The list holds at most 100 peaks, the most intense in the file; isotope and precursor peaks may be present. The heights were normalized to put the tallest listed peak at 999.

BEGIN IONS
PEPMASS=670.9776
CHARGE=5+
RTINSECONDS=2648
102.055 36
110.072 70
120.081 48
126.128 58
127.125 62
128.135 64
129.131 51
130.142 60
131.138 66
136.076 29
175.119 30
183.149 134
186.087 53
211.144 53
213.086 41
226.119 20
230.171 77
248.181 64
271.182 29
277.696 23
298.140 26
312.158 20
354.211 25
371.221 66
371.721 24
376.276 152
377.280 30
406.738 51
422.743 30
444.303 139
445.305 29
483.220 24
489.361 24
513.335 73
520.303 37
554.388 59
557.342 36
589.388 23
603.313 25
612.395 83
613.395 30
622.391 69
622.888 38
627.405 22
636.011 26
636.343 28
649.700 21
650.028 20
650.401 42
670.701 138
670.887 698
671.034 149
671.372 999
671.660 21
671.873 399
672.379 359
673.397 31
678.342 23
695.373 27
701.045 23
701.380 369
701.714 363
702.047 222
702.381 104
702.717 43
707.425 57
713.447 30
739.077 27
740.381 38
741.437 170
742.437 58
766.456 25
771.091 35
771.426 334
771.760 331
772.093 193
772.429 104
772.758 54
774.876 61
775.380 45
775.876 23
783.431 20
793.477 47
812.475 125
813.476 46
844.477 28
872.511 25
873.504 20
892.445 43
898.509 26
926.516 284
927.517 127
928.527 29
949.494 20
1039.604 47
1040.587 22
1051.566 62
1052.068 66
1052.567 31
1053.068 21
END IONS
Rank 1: (tmt)-TIPAEANIPIPVK(tmt)PDMVMMHGHHK(tmt) 0.99
PTMs: a TMT 6/10/11-plex tag on the N-terminus, a TMT 6/10/11-plex tag on K13 and a TMT 6/10/11-plex tag on K24
Theoretical neutral mass: 3349.8434 Da
Intensity explained: 56%
Bonds covered: 16 of 23
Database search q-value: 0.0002
Source protein: Peptidylglycine alpha-amidating monooxygenase (Pam, P14925)
Protein positions: 345-368
Taxon: Rattus norvegicus
Ions assigned: 376.276 y1+ +K(tmt) | 513.335 y2+ +H | 650.401 y3+ +H | 707.425 y4+ +G | 354.211 y4++ | 844.477 y5+ +H | 422.743 y5++ | 603.313 y8++ +VMM | 774.876 y11++ +PDM | 636.011 y12+++ +K(tmt) | 1051.566 y14++ +PV | 701.380 y14+++ | 739.077 y15+++ +I | 771.426 y16+++ +P | 444.303 b2+ +(tmt)-TI | 612.395 b4+ +PA | 741.437 b5+ +E | 812.475 b6+ +A | 926.516 b7+ +N | 1039.604 b8+ +I | 713.447 a5+ | 183.149 internal-IP-CO | 186.087 internal-AN | 211.144 internal-IP | 213.086 internal-PD | 298.140 internal-PAE | 483.220 internal-PAEAN | 554.388 internal-PVK(tmt) | 102.055 Imm-E | 110.072 Imm-H | 230.171 cleaved tag | 126.128 reporter ion | 127.125 reporter ion | 128.135 reporter ion | 129.131 reporter ion | 130.142 reporter ion | 131.138 reporter ion | 377.280 y1+ M+1 | 445.305 b2+ M+1 | 613.395 b4+ M+1 | 636.343 y12+++ M+1 | 701.714 y14+++ M+1 | 702.047 y14+++ M+2 | 702.381 y14+++ M+3 | 742.437 b5+ M+1 | 771.760 y16+++ M+1 | 772.093 y16+++ M+2 | 772.429 y16+++ M+3 | 775.380 y11++ M+1 | 775.876 y11++ M+2 | 813.476 b6+ M+1 | 927.517 b7+ M+1 | 928.527 b7+ M+2 | 1052.068 y14++ M+1 | 1052.567 y14++ M+2 | 1053.068 y14++ M+3

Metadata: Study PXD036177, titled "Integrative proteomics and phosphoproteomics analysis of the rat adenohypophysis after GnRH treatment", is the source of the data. The sample under study is from Rattus norvegicus. Conditions of this sample: material: adenohypophysis; multiplexed conditions: negative control and GnRH (gonadorelin) treated. The digest was prepared with trypsin. The instrument in this experiment was Q Exactive HF; ions were fragmented by HCD.